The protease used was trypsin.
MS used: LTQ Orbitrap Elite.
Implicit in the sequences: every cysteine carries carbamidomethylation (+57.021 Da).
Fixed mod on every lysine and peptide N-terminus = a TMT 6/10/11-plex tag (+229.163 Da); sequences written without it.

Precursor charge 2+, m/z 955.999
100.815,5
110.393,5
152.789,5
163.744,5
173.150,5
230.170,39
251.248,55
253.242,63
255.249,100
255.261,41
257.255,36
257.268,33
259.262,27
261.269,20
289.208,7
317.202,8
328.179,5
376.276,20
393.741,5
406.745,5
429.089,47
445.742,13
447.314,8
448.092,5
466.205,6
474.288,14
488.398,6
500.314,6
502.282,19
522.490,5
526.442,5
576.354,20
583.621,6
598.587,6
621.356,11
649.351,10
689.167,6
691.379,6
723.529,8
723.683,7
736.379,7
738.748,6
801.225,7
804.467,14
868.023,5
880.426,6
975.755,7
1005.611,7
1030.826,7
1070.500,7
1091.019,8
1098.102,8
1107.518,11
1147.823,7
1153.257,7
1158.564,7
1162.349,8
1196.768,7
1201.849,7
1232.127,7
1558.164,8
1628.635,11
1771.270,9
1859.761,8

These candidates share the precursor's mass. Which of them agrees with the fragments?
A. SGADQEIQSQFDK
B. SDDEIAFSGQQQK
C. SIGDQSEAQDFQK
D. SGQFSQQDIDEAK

Pick D, SGQFSQQDIDEAK.

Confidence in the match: very strong, 99%
Peak labels: {"230.17": "whole tag", "576.35": "y3+", "376.28": "y1+", "502.28": "b3+", "474.29": "a3+", "804.47": "y5+", "1107.52": "b8+", "621.36": "a4+", "649.35": "b4+", "317.20": "b1+", "447.31": "y2+", "736.38": "b5+", "289.21": "a1+", "691.38": "y4+"}